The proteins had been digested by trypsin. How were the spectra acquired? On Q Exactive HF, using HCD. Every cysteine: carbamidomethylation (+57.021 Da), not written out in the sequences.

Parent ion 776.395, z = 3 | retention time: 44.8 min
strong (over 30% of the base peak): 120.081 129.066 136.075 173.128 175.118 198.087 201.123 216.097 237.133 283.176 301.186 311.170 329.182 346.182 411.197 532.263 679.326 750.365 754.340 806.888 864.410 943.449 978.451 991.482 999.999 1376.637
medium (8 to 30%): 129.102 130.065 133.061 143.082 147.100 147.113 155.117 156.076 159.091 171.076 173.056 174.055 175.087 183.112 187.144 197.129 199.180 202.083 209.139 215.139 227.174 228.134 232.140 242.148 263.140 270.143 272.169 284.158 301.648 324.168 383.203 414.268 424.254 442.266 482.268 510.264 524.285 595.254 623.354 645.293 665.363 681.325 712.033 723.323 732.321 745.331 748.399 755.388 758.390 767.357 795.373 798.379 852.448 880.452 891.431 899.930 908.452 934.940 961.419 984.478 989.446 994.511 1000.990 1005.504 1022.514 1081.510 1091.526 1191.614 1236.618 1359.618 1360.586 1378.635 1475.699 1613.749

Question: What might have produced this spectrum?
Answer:
- GASIISSVHVGNNLNNAFWNGR	99%

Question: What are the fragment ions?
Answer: b4-H2O 311.170; b3 216.097; y5 679.326; int SI-CO 173.128; y8 978.451; y12 1376.637; y4 532.263; b3-H2O 198.087; Imm-F 120.081; b4 329.182; y6 750.365; y17^2+ 943.449; y7 864.410; y18^2+ 999.999; a4 301.186; int SSVH 411.197; y14^2+ 806.888; y3 346.182; int SI 201.123; y1 175.118; int VH 237.133; b19^2+ 991.482; b2 129.066; int II-CO 199.180; y13 1475.699; y12-NH3 1359.618; y14-NH3^2+ 798.379; y17-NH3^2+ 934.940; y2 232.140; Imm-W 159.091; y9 1091.526; int SVH 324.168; a5 414.268; int II 227.174; b9 852.448; b5-H2O 424.254; y16^2+ 899.930; y16-NH3^2+ 891.431; b5 442.266; b13 1236.618; int NL 228.134; int VH-CO 209.139; int SI-H2O 183.112; y8-NH3 961.419

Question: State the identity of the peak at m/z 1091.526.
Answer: m/z 1091.526 is due to y9, that is, the last 9 residues (LNNAFWNGR), charge 1+.

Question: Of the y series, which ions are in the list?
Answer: y1, y2, y3, y4, y5, y6, y7, y8, y9, y12, y13, y14, y16, y17 and y18.

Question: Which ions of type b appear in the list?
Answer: b2, b3, b4, b5, b9, b13 and b19.